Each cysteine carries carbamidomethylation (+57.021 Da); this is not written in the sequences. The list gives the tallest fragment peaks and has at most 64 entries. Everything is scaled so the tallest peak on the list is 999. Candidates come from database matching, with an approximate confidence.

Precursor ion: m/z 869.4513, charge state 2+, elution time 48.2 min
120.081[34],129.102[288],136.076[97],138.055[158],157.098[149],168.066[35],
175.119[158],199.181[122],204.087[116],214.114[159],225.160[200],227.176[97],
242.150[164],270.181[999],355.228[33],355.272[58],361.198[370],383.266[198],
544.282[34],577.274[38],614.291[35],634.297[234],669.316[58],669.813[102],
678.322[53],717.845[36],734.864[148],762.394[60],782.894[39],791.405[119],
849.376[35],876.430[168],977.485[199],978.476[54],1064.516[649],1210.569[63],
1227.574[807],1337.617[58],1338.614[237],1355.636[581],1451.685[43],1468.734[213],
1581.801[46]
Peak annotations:
y(1)	175.119
y(2)	361.198
y(4)	577.274
y(5)	634.297
y(6)	762.394
y(7)	876.430
y(8)	977.485
y(9)	1064.516
y(10)	1227.574
y(10)²⁺	614.291
y(11)	1355.636
y(11)²⁺	678.322
y(12)	1468.734
y(12)²⁺	734.864
y(13)	1581.801
y(13)²⁺	791.405
b(2)	157.098
b(3)	270.181
b(4)	383.266
y(11)-H2O	1337.617
y(11)-NH3	1338.614
y(11)-H2O²⁺	669.316
y(11)-NH3²⁺	669.813
y(12)-NH3	1451.685
y(13)-NH3²⁺	782.894
a(2)	129.102
a(4)	355.272
int LL-CO	199.181
int LL	227.176
int LQ	242.150
imm. Y	136.076
Peptide call: GVLLQYSTNKGSEWR [high, 99%]
Mods: none; Monoisotopic mass: 1736.8846 Da; Matched intensity: 87%; Bonds covered: 12 of 14; Protein: Reelin (DPMN_131701, A0A9D4FR46); Observed mass: 1736.888 Da

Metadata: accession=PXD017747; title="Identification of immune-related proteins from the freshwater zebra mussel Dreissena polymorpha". This one is from Dreissena polymorpha. Enzyme used for proteolysis: trypsin. Instrument | Q Exactive HF.